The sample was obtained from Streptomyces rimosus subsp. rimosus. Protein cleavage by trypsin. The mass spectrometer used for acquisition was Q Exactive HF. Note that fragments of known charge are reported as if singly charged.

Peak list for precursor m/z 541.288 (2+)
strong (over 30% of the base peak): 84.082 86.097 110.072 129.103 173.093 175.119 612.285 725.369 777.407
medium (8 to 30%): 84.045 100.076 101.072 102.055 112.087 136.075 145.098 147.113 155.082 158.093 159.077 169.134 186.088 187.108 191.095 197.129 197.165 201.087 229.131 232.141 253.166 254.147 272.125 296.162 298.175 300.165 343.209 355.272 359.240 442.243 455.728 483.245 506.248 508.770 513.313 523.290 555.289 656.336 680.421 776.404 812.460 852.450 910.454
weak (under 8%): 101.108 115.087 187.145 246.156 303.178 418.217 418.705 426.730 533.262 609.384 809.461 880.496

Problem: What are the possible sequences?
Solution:
1. TGAPVTPDPAR	0.90

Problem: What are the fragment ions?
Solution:
m/z 175.119: y1
m/z 343.209: y3
m/z 229.131: y2-NH3
m/z 158.093: y1-NH3
m/z 159.077: b2
m/z 112.087: immonium R-NH3
m/z 555.289: y5
m/z 656.336: y6
m/z 298.175: internal PVT
m/z 852.450: y8
m/z 426.730: y8^2+
m/z 418.217: y8-NH3^2+
m/z 246.156: y2

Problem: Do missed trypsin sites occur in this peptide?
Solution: Count: 0.